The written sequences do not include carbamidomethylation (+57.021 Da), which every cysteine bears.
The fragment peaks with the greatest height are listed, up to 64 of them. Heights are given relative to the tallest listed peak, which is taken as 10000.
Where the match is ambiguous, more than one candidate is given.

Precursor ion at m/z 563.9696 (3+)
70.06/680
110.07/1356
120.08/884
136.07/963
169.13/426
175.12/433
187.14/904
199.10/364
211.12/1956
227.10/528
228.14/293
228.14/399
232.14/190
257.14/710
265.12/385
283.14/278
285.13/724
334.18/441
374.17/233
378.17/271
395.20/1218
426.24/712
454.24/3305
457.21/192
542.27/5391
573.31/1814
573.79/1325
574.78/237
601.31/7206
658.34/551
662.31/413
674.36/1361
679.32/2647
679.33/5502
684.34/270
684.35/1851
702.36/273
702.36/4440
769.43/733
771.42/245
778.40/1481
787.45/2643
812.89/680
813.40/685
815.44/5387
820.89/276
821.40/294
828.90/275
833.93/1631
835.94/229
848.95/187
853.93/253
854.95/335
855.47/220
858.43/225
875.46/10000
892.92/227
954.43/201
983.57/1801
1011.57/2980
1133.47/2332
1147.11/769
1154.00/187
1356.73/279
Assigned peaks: 175.12 [y1], 232.14 [y2], 395.20 [y3], 542.27 [y4], 679.33 [y5], 778.40 [y6], 875.46 [y7], 228.14 [b2], 454.24 [b4], 601.31 [b5], 702.36 [b6], 815.44 [b7], 1011.57 [b9], 378.17 [y3-NH3], 662.31 [y5-NH3], 858.43 [y7-NH3], 211.12 [b2-NH3], 684.35 [b6-H2O], 426.24 [a4], 573.31 [a5], 674.36 [a6], 787.45 [a7], 983.57 [a9], 334.18 [int PVH], 374.17 [int PEF]
Likeliest peptide: ARPEFTLPVHFYGR [almost certain]
Modified residues: none | Molecular formula: C80H116N22O19 | Explained intensity: 67% | Cleavages seen: 11 of 13 | Species: Oryctolagus cuniculus

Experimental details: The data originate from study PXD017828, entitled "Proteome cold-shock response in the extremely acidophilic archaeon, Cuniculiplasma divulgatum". organism=Cuniculiplasma divulgatum. The sample: strain: S5 (JCM 30642T); material: cells; medium: modified DSMZ medium 88. The digesting enzyme was trypsin.